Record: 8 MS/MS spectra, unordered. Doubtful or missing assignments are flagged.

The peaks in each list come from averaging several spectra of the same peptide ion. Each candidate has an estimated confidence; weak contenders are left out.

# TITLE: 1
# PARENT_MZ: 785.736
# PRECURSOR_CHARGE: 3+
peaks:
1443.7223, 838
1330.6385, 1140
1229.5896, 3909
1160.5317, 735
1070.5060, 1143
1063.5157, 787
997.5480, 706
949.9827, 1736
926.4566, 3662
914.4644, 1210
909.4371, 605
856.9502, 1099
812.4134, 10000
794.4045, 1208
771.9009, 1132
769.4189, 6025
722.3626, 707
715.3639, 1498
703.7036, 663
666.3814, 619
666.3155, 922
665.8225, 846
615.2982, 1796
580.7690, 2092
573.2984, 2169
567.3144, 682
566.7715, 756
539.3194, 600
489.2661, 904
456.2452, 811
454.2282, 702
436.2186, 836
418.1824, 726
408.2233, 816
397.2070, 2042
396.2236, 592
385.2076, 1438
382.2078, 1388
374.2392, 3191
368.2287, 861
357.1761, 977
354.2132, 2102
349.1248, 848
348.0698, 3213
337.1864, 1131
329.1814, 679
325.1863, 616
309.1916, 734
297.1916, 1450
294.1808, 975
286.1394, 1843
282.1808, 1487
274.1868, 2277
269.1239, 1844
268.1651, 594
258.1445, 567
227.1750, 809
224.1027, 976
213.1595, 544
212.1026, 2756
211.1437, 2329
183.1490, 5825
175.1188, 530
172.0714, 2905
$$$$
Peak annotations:
y4: 374.2392
y5 +D: 489.2661
y7 +PE: 715.3639
y8 +P: 812.4134
y9 +N: 926.4566
y10 +H: 1063.5157
b2 +(+57.02)-GG: 172.0714
b3 +P: 269.1239
b4 +L: 382.2078
y8-18: 794.4045
y9-17: 909.4371
y11-18(2+): 566.7715
y12-18: 1229.5896
y12-18(2+): 615.2982
y16-18(2+): 856.9502
a4: 354.2132
int(GPL): 268.1651
int(PLA): 282.1808
int(DGI): 286.1394
int(LADG): 357.1761
int(DGIV): 385.2076
int(PLAD): 397.2070
int(PLADG): 454.2282
int(IT(+57.02)PS): 456.2452
int(PLADGI): 567.3144
Peptide candidates:
#1 (+57.02)-GGPLADGIVIT(+57.02)PSHNPPEDGGIK, 0.75
#2 GGPLAD(+57.02)GIVIT(+57.02)PSHNPPEDGGIK, 0.10
Positional isomers that this scan does not fully resolve.
Species: Escherichia coli

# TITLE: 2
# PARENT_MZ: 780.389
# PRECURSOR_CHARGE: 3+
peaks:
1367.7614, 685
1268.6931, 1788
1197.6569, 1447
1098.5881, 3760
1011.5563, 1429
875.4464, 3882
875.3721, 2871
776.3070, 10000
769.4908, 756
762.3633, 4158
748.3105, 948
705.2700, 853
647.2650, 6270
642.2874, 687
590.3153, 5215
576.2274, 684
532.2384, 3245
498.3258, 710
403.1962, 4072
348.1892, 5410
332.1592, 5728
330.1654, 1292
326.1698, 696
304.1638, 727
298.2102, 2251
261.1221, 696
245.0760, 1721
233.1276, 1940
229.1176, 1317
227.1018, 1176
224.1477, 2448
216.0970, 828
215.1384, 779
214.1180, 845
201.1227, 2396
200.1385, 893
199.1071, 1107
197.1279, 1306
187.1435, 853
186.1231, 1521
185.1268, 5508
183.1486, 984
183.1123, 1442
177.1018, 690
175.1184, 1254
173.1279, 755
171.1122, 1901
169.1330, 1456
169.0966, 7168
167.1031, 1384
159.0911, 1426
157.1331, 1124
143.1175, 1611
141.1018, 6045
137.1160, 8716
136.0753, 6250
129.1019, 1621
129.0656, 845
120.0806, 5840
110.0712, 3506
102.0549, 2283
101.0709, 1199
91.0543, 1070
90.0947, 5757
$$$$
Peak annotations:
y15(2+): 875.4464
b1 +(+57.02)-A: 129.0656
b6: 705.2700
a1: 101.0709
immonium E: 102.0549
immonium F: 120.0806
immonium Y: 136.0753
Peptide candidates:
#1 (+57.02)-AGFAE(+57.02)DEVVAVSKLGDIEYR(+57.02), 0.10
#2 LILSNQYKMMTMLDPANAER, 0.10
#3 (+57.02)-AGFAEDEVVAVSK(+57.02)LGDIEYR(+57.02), 0.05
#4 AGFAEDEVVAVSK(+57.02)LGDIE(+57.02)YR(+57.02), 0.05

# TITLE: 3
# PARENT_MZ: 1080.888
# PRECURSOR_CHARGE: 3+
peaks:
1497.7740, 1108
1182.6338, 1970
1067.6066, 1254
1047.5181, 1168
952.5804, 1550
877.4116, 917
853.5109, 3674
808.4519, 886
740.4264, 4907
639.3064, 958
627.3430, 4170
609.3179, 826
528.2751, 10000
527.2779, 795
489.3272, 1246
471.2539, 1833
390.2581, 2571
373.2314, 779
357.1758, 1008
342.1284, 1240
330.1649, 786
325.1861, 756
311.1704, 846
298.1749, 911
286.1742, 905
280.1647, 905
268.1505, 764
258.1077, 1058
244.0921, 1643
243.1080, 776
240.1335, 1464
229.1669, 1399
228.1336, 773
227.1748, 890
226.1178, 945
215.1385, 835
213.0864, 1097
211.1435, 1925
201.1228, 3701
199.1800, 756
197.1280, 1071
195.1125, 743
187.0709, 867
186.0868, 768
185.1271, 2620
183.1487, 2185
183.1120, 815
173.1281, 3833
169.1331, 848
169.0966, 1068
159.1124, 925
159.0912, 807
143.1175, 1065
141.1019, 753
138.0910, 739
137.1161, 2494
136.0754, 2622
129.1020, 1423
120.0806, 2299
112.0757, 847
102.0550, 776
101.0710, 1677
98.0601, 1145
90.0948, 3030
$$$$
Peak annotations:
b2 +SI: 201.1228
b3 +E: 330.1649
b2-18: 183.1120
a2: 173.1281
immonium Q: 101.0710
immonium E: 102.0550
Peptide candidates:
#1 SIEPLK(+43.99)VALQD(+43.99)AGLSVSDIDDVILVGGQTR(+43.99), 0.55
#2 EVADFDISVAAYPEVHPEAKSAQADLLNLK, 0.15
More than one sequence is compatible with the scan.

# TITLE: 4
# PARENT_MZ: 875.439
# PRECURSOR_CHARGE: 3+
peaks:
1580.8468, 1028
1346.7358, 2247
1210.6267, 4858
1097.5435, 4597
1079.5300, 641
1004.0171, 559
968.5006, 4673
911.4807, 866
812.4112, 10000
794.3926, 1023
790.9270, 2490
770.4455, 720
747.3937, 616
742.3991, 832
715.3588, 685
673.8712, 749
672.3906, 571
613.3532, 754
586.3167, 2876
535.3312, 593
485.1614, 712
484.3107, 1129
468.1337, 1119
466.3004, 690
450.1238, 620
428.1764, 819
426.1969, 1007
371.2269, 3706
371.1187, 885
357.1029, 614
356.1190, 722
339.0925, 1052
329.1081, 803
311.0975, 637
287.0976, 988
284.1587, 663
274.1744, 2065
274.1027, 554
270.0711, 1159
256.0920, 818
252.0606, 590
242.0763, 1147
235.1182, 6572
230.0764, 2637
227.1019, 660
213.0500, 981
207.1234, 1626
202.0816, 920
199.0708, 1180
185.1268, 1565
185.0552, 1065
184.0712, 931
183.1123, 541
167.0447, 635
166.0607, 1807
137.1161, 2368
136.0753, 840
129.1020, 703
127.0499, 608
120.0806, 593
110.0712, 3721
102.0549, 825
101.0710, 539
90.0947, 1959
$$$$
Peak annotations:
y1 +R(+10.01): 185.1268
y5: 586.3167
y6 +E: 715.3588
y7 +P: 812.4112
y8 +V: 911.4807
y9 +G: 968.5006
y10 +E: 1097.5435
y11 +I: 1210.6267
y12 +K(+8.01): 1346.7358
y12(2+): 673.8712
y13(2+) +H: 742.3991
y14 +P: 1580.8468
y14(2+): 790.9270
y10-18: 1079.5300
y18-17(2+): 1004.0171
b4-17: 356.1190
b5-17: 485.1614
int(SN-18): 184.0712
int(SN): 202.0816
int(PH-28): 207.1234
int(PE): 227.1019
int(PH): 235.1182
int(GSE-18): 256.0920
int(GSE): 274.1027
int(HK(+8.01)): 274.1744
int(PHK(+8.01)): 371.2269
int(PESN): 428.1764
int(PHK(+8.01)I): 484.3107
int(PHK(+8.01)IE): 613.3532
immonium Q: 101.0710
immonium E: 102.0549
immonium H: 110.0712
Peptide candidates:
#1 NNGSEVQSLDPHK(+8.01)IEGVPESNISR(+10.01), 0.90
Species: Escherichia coli

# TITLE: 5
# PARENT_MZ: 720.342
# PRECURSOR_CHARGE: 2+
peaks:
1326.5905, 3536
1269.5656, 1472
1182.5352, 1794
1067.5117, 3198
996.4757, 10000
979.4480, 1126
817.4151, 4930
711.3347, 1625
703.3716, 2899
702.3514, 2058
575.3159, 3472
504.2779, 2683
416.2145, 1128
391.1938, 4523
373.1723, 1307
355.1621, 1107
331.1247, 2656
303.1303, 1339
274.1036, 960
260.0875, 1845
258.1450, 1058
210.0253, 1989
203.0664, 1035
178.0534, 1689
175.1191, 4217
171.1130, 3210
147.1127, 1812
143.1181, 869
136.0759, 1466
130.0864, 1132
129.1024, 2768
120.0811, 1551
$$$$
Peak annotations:
y1 +R: 175.1191
y3 +SE: 391.1938
y4 +L: 504.2779
y5 +A: 575.3159
y6 +Q: 703.3716
y7 +N: 817.4151
y8 +Y(+15.99): 996.4757
y9 +A: 1067.5117
y10 +D: 1182.5352
y11 +S: 1269.5656
y12 +G: 1326.5905
b2 +IG: 171.1130
b3 +S: 258.1450
b4 +D: 373.1723
y8-17: 979.4480
b4-18: 355.1621
a2: 143.1181
precursor-18(2+): 711.3347
int(SD): 203.0664
int(GSD): 260.0875
int(SDA): 274.1036
int(GSDA): 331.1247
immonium Y: 136.0759
Peptide candidates:
#1 IGSDAY(+15.99)NQALSER, 0.99

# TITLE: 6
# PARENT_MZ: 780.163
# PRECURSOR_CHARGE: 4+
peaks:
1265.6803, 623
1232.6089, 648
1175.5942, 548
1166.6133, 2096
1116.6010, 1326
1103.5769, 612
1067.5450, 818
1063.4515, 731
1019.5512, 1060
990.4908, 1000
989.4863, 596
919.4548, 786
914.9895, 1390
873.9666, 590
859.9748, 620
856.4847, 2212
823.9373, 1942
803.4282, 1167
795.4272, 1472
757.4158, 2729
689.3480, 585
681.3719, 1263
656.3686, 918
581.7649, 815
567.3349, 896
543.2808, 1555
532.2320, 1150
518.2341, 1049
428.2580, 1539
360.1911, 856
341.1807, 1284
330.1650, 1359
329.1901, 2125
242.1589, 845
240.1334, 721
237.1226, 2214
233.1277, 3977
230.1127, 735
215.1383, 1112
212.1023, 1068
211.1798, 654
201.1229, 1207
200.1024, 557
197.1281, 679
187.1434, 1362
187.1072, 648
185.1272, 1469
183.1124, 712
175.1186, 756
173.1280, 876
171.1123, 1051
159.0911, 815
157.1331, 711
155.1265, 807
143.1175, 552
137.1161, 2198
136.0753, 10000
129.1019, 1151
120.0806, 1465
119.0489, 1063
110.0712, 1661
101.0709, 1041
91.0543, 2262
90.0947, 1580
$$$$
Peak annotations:
y1 +K(+8.01): 155.1265
y2 +S: 242.1589
y3 +S: 329.1901
y4 +V: 428.2580
y5 +D: 543.2808
y6 +I: 656.3686
y7 +T: 757.4158
y8 +V: 856.4847
y9 +Y: 1019.5512
y10 +P: 1116.6010
b2 +IG: 171.1123
y1-18: 137.1161
b3-18: 240.1334
b4-18: 341.1807
a2: 143.1175
int(TID): 330.1650
int(PYV): 360.1911
int(PYVTID): 689.3480
immonium Y: 136.0753
Peptide candidates:
#1 IGSTIKTDR(+10.01)EIELDGVTYPYVTIDVSSK(+8.01), 0.90
Species: Escherichia coli

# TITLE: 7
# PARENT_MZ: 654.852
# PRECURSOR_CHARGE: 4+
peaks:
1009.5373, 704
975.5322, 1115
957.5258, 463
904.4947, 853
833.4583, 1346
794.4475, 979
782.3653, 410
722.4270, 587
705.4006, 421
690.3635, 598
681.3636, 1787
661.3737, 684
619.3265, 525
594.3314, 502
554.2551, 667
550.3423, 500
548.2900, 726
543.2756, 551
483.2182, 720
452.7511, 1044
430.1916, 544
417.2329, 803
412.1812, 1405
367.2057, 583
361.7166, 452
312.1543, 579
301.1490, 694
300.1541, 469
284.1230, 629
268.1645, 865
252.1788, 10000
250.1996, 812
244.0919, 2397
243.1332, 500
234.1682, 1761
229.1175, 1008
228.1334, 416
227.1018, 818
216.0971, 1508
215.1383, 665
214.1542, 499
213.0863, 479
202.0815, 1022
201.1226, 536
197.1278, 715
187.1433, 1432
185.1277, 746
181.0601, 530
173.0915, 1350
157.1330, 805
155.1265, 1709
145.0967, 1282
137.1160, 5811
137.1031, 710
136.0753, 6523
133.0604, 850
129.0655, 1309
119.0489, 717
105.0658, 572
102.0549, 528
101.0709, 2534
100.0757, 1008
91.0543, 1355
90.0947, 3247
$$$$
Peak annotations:
y1 +K(+8.01): 155.1265
y2 +P: 252.1788
y3 +D: 367.2057
y5 +NL: 594.3314
y6 +S: 681.3636
y7 +L: 794.4475
y9 +SQ: 1009.5373
b2 +AT: 173.0915
b7: 705.4006
b8 +Q: 833.4583
b8(2+): 417.2329
b9 +A: 904.4947
b9(2+): 452.7511
b10 +A: 975.5322
y1-18: 137.1160
y2-18: 234.1682
b3-18: 268.1645
b10-18: 957.5258
a2: 145.0967
int(AL-28): 157.1330
int(AL): 185.1277
int(TL-28): 187.1433
int(TL-18): 197.1278
int(LS): 201.1226
int(SN): 202.0815
int(DP): 213.0863
int(TL): 215.1383
int(SQ): 216.0971
int(PE): 227.1018
int(NL): 228.1334
int(LD): 229.1175
int(DQ): 244.0919
int(LK(+8.01)): 250.1996
int(PEG): 284.1230
int(ALD): 300.1541
int(PEGQ): 412.1812
int(SNLD): 430.1916
int(PEGQA): 483.2182
int(PEGQAA): 554.2551
immonium Q: 101.0709
immonium E: 102.0549
immonium Y: 136.0753
Peptide candidates:
#1 ATLK(+8.01)PEGQAALDQLYSQLSNLDPK(+8.01), 0.99
Species: Escherichia coli

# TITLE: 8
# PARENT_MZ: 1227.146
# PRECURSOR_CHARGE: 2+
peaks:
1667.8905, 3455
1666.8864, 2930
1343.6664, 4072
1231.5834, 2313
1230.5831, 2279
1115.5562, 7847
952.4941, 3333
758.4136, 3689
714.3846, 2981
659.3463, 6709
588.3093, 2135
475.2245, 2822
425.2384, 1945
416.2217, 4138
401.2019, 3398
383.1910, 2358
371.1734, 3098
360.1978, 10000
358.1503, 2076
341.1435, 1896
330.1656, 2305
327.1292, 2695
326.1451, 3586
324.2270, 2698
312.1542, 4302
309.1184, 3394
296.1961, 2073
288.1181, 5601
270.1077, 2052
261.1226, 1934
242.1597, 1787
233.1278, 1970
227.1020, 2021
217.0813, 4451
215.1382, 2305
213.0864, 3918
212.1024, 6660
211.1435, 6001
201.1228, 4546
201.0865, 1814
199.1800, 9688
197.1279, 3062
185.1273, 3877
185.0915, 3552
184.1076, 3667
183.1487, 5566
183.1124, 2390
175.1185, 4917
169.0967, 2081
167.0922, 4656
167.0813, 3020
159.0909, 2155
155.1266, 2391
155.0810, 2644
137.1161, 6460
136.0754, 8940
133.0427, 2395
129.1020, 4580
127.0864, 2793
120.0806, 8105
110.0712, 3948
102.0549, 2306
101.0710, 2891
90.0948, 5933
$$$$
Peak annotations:
y1 +R: 175.1185
y3 +NA: 360.1978
y4 +D: 475.2245
y5 +L: 588.3093
y6 +A: 659.3463
y7 +V: 758.4136
y8 +H(+57.02): 952.4941
y9 +Y: 1115.5562
y10 +D: 1230.5831
y11 +L: 1343.6664
y14 +PLI: 1666.8864
a2: 199.1800
int(SEA-18): 270.1077
int(SEA): 288.1181
int(LSE-18): 312.1542
int(PLI): 324.2270
int(LSE): 330.1656
int(C(+57.02)PL): 371.1734
int(LSEA): 401.2019
immonium E: 102.0549
immonium H: 110.0712
immonium C(cam): 133.0427
immonium Y: 136.0754
y10 iso1: 1231.5834
y14 iso1: 1667.8905
Peptide candidates:
#1 LLLSEAC(+57.02)PLILDYH(+57.02)VALDNAR, 0.99
Species: Escherichia coli

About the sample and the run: The sample was taken from Escherichia coli. MS/MS fragmentation: HCD.